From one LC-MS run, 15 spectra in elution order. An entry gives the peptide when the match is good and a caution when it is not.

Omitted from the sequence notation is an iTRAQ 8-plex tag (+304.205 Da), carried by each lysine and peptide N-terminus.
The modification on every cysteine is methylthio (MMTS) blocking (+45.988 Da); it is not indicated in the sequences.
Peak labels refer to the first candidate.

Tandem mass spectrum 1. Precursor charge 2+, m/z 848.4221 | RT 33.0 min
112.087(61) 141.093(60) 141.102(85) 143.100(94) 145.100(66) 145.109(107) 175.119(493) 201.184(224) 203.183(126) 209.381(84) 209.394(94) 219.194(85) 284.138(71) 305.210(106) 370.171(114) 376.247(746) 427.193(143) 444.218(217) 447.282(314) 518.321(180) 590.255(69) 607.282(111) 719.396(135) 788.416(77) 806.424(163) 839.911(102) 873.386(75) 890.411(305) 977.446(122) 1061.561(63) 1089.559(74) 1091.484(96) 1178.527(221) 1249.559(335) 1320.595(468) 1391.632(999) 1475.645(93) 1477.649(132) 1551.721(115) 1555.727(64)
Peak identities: b1 (376.247); y1 (175.119); y12 (1320.595); y11 (1249.559); b2 (447.282); y7 (890.411); y10 (1178.527); y4 (444.218); b3 (518.321); b6 (806.424); y4-NH3 (427.193); b5 (719.396); y8 (977.446); y3-NH3 (370.171); y5 (607.282); tag ion (305.210); prec-NH3^2 (839.911); y9 (1091.484); b6-H2O (788.416); y7-NH3 (873.386); b8 (1089.559); PW internal (284.138); y5-NH3 (590.255); a8 (1061.561); imm R-NH3 (112.087)
Possible sequences:
- AAASNSPWYGPDR (0.99)
Error: -1.3 ppm
Protein's organism: Triticum aestivum
Neutral mass: 1694.830 Da

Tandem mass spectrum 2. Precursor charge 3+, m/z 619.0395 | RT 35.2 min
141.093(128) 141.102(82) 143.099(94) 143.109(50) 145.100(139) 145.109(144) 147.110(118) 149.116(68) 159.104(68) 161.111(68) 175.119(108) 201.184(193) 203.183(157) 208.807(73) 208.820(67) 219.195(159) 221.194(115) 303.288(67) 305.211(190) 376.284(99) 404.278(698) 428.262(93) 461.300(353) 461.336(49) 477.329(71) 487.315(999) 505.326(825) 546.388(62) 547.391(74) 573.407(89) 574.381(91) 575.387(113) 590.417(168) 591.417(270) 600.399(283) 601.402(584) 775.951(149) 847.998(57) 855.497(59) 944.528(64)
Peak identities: tag ion (305.211); y1 (175.119); y4 (428.262); y9 (944.528)
Possible sequences:
- SSKAGLQFPVGR (0.90)
Error: +1.6 ppm
Neutral mass: 1854.097 Da

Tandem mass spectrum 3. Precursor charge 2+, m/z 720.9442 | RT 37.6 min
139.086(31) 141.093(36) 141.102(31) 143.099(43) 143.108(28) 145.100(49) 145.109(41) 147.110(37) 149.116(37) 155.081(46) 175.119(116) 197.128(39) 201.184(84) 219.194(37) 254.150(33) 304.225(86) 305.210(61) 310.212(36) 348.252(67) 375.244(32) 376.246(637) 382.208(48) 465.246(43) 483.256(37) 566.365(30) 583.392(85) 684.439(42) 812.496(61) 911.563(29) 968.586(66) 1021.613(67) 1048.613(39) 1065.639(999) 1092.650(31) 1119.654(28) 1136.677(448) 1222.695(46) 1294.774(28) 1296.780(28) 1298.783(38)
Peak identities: y10 (1065.639); b1 (376.246); y1 (175.119); y5 (583.392); a1 (348.252); y9 (968.586); tag ion (305.210); y7 (812.496); PGVQ internal (382.208); PG internal (155.081); y6 (684.439); y10-NH3 (1048.613); PV internal (197.128); PGVQT internal (483.256); PVI internal (310.212); PGV internal (254.150); y5-NH3 (566.365); y8 (911.563)
Possible sequences:
- APGVQTPVIVR (0.99)
Error: -2.0 ppm
Neutral mass: 1439.874 Da

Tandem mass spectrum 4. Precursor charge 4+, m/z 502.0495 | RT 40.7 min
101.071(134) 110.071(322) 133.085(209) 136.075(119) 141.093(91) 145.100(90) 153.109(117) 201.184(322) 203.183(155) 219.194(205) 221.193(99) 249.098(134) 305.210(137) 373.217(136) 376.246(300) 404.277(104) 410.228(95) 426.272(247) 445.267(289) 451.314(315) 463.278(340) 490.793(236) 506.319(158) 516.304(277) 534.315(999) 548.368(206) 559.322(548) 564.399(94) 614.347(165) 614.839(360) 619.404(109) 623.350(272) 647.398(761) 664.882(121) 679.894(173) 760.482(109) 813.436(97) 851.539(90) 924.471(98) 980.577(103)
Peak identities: b3 (534.315); b4 (647.398); y6^2 (559.322); y7-NH3^2 (614.839); b2 (463.278); imm H (110.071); y1 (451.314); b1 (376.246); b2-H2O (445.267); b3-H2O (516.304); y7^2 (623.350); y4^2 (426.272); y5^2 (490.793); y2 (548.368); y8^2 (679.894); y7-H2O^2 (614.347); a3 (506.319); tag ion (305.210); y6^3 (373.217); imm Q (101.071); a4 (619.404); b5 (760.482); y5 (980.577); y4 (851.539)
Possible sequences:
- ASALIQHEFRPK (0.99)
Error: -2.0 ppm
Protein's organism: Triticum aestivum
Neutral mass: 2004.169 Da

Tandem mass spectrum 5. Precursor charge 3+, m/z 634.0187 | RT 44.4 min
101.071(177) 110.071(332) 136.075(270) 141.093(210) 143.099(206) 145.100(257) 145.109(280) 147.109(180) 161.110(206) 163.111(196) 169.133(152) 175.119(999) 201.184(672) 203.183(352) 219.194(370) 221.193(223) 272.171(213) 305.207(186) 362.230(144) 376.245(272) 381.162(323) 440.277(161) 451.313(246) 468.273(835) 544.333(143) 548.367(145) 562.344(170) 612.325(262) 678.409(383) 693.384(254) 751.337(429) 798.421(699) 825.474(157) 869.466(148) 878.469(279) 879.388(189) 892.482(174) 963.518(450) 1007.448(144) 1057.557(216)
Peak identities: y1 (175.119); imm Y (136.075); b3 (612.325); y9-NH3 (1057.557); b1 (362.230)
Possible sequences:
- GYSLTTTAEREIVR (0.60)
Neutral mass: 1899.034 Da

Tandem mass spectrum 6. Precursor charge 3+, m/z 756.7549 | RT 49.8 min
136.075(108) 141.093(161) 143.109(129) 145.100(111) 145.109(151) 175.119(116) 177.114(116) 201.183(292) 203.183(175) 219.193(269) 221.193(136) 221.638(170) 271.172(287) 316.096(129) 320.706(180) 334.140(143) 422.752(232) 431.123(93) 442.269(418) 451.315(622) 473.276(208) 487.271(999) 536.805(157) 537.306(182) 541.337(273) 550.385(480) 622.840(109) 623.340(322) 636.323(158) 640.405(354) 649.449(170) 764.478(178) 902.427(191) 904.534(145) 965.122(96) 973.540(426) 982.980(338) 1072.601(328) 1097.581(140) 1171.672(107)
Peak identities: b6^2 (487.271); y1 (451.315); y2 (550.385); b6 (973.540); b1 (442.269); b3 (640.405); b7 (1072.601); b2^2 (271.172); b2 (541.337); b5^2 (422.752); b7^2 isotope (537.306); b3^2 (320.706); y4 (764.478); y3 (649.449); b1^2 (221.638); b7^2 (536.805); y6-CH4SO (904.534); FGE internal (334.140); y7 (1097.581); b8 (1171.672)
Possible sequences:
- HVVFGEVVEGM(+15.99)DVVK (0.99)
Error: -0.7 ppm
Neutral mass: 2267.243 Da

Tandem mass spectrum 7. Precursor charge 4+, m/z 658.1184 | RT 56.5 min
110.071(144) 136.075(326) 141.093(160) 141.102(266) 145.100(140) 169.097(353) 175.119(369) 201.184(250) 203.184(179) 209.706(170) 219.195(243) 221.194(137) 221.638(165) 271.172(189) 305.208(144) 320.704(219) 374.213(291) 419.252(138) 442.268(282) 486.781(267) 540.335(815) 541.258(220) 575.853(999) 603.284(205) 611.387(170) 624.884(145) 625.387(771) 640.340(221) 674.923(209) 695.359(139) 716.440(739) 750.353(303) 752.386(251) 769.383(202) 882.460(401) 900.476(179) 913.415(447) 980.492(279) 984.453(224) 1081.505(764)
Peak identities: b5^2 (575.853); b4^2 (540.335); b6^2 (625.387); y9 (1081.505); b8-H2O^2 (716.440); y7 (913.415); y1 (175.119); PA internal (169.097); imm Y (136.075); y6 (750.353); y3 (374.213); PA-CO internal (141.102); y8 (984.453); y9^2 (541.258); b7^2 (674.923); y5 (603.284)
Possible sequences:
- KINDAVVTVPAYFNDAQR (0.99)
Error: -1.5 ppm
Neutral mass: 2628.444 Da

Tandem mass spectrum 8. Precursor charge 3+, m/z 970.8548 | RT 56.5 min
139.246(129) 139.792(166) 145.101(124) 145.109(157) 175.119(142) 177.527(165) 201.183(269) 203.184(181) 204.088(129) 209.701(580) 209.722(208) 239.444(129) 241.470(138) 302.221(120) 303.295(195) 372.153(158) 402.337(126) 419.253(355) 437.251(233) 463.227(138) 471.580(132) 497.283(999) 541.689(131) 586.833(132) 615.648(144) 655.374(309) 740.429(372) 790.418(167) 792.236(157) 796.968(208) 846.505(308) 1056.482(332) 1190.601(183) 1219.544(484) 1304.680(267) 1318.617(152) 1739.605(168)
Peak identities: y5 (497.283); y11 (1219.544); b8^2 (740.429); b1 (419.253); y10 (1056.482); b6^2 (655.374); b10^2 (846.505); b18^2 (1304.680); b9^2 (796.968); b4 (790.418); y12 (1318.617); y1 (175.119)
Possible sequences:
- NIEESKVALVYGQMNEPPGAR (0.99)
Error: -3.6 ppm
Neutral mass: 2909.543 Da

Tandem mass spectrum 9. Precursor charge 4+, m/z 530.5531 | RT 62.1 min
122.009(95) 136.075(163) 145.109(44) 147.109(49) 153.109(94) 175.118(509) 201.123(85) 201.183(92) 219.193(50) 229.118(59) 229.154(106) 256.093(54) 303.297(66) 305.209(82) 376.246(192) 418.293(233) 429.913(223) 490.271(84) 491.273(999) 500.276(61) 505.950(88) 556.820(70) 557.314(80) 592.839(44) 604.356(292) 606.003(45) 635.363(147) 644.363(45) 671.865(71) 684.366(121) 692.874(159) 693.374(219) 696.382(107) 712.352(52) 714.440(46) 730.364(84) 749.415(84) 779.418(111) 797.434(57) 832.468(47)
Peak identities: b2 (491.273); y1 (175.118); b3 (604.356); y11^3 (429.913); y12-NH3^2 (693.374); b1 (376.246); y12-H2O^2 (692.874); y11-H2O^2 (635.363); y13^3 (505.950); DI-CO internal (201.123); y6-NH3 (730.364); y13-H2O^2 (749.415); tag ion (305.209); y9-NH3^2 (556.820); y8-NH3^2 (500.276); DI internal (229.118); b5 (832.468); y11^2 (644.363)
Possible sequences:
- ADILDSALLRPGRFDR (0.90)
Error: -0.9 ppm
Neutral mass: 2118.183 Da

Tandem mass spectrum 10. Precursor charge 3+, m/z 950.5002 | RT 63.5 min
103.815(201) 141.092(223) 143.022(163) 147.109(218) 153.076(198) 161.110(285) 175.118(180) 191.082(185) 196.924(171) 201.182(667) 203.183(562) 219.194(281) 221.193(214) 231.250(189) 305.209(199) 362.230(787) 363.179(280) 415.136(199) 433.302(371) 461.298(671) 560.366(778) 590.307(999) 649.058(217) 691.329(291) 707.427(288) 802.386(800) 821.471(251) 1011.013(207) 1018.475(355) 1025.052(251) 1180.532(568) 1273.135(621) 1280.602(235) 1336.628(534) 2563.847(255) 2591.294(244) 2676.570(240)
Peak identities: y5 (590.307); y7 (802.386); b1 (362.230); b3 (560.366); b2 (461.298); y10 (1180.532); y12 (1336.628); a2 (433.302); b4 (707.427); y3 (363.179); b5 (821.471); tag ion (305.209); y1 (175.118)
Possible sequences:
- GVVFNEMKGVYSQPDNIMGR (0.99)
Error: -1.3 ppm
Neutral mass: 2848.479 Da

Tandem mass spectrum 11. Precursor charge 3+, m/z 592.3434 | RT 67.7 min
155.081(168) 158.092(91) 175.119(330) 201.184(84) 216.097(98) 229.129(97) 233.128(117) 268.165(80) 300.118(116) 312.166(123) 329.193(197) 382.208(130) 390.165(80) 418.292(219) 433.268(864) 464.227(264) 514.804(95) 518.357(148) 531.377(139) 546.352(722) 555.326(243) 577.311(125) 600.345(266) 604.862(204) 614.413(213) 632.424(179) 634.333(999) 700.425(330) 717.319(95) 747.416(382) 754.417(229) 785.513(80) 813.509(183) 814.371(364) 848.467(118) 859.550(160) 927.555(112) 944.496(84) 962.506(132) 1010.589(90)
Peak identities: y6 (634.333); b1 (433.268); b2 (546.352); y7 (747.416); y1 (175.119); b4 (700.425); y4 (464.227); b5 (813.509); PG internal (155.081); a2 (518.357); y9 (962.506); PGLN internal (382.208); y5 (577.311); y8 (848.467); b6 (927.555); NT internal (216.097); y2-NH3 (229.129); y1-NH3 (158.092); b7-H2O (1010.589); y9-H2O (944.496); LPG internal (268.165); a5 (785.513)
Possible sequences:
- QLPGLNTLGISMAR (0.99)
Error: +0.3 ppm
Neutral mass: 1774.008 Da

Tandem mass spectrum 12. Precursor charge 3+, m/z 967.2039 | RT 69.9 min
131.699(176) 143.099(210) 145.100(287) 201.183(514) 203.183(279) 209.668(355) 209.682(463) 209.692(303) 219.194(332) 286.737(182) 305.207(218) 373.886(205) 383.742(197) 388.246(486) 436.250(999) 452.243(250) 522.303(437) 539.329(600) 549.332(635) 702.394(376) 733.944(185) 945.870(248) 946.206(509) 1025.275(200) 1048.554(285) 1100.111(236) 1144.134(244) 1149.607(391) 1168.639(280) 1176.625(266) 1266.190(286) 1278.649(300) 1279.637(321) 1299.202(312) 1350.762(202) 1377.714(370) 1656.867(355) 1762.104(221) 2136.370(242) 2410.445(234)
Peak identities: b1 (436.250); b2 (549.332); y5 (539.329); prec-CH4SO^3 isotope (946.206); y5-NH3 (522.303); y10 (1149.607); y6 (702.394); y12 (1377.714); y15-CH4SO (1656.867); y11 (1278.649); y9 (1048.554); prec-CH4SO^3 (945.870)
Possible sequences:
- MIPTKPM(+15.99)VVETFAQYPPLGR (0.90)
Error: -2.1 ppm
Neutral mass: 2898.590 Da

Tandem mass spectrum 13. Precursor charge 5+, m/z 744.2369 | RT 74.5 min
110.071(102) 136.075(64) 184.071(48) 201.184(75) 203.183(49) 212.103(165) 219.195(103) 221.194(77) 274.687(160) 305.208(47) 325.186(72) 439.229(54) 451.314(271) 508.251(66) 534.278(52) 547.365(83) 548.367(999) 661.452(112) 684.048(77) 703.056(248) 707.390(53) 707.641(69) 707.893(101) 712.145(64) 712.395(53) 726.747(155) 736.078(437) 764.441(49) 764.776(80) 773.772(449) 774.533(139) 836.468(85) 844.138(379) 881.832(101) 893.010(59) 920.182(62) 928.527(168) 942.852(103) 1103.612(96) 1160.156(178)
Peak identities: y2 (548.367); b20^3 (773.772); b19^3 (736.078); b22^3 (844.138); y1 (451.314); b18^3 (703.056); b20^2 (1160.156); b15^2 (928.527); PN internal (212.103); y2^2 (274.687); y4 (774.533); y3 (661.452); imm H (110.071); b10^2 (707.893); b23^3 (881.832); b19^2 (1103.612); b13^2 (836.468); b17^3 (684.048); IPN internal (325.186); b14^2 (893.010); PNIN internal (439.229); b2 (534.278)
Possible sequences:
- NDQELGRLLAGVTIAHGGVIPNINSVLLPK (0.99)
Error: -2.2 ppm
Neutral mass: 3716.148 Da

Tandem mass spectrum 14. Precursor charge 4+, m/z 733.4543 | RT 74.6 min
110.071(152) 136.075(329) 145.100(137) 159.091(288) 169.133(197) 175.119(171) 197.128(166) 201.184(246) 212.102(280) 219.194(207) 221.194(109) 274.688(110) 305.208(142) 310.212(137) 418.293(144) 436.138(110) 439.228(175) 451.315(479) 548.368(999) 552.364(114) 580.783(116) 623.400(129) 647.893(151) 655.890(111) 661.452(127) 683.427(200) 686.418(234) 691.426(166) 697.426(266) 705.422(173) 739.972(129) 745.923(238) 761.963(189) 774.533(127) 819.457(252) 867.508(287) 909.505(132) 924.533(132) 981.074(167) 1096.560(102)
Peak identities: y2 (548.368); y1 (451.315); b15^2 (867.508); b13^2 (761.963); PNIN internal (439.228); b12^2 (705.422); b17^2 (981.074); imm H (110.071); b1 (418.293); tag ion (305.208); VIP internal (310.212); y4 (774.533); y3 (661.452); b11^2 (655.890); y2^2 (274.688)
Possible sequences:
- LLSGVTIAHGGVIPNINPVLLPK (0.90)
Error: -2.1 ppm
Neutral mass: 2929.788 Da

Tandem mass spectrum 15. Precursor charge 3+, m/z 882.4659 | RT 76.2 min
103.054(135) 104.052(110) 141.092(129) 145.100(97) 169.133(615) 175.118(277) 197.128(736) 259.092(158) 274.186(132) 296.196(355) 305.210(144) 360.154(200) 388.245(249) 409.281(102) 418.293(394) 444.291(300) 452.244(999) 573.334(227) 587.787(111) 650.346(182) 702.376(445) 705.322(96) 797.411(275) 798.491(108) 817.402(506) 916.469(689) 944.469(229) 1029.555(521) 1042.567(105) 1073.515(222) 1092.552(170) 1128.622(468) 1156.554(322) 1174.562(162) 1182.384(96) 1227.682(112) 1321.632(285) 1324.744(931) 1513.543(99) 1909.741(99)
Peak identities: b1 (452.244); y12 (1324.744); PV internal (197.128); y8 (916.469); PV-CO internal (169.133); y9 (1029.555); y7 (817.402); y10 (1128.622); y6 (702.376); PVV internal (296.196); b7-H2O (1156.554); y4 (444.291); b8 (1321.632); y1 (175.118); b4 (797.411); b5 (944.469); y5 (573.334); b6 (1073.515); b3 (650.346); b7 (1174.562); EE internal (259.092); tag ion (305.210); y2 (274.186); y11 (1227.682); imm M (104.052); PVVL internal (409.281)
Possible sequences:
- M(+15.99)PTFFETFPVVLVDEEGIVR (0.99)
Error: -0.2 ppm
Neutral mass: 2644.376 Da

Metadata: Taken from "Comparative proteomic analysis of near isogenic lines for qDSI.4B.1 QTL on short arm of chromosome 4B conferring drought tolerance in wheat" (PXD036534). Taxon: Triticum aestivum. Near-isogenic wheat lines differing at the drought tolerance QTL qDSI.4B.1 on chromosome 4BS (tolerant versus susceptible isolines) were grown under well-watered or drought stress conditions, and flag leaves were sampled 7 days after anthesis. Leaf proteomes were compared by iTRAQ 8-plex labelling to find proteins behind the tolerance, with three biological replicates. Flag leaf protein extracted in SDS buffer, chloroform/methanol precipitated, trypsin digested, reduced/alkylated (TCEP/MMTS), iTRAQ 8-plex labelled and pooled; high-pH C18 fractionation into 12 fractions; nanoLC C18 on Q Exactive HF, data-dependent MS/MS. Sample details: strain: near-isogenic line pair qDSI.4B.1-8; material: flag leaf; time: 7 days after anthesis; fraction: 8. The protein sample was treated with trypsin for digestion. For these measurements the instrument was Q Exactive HF.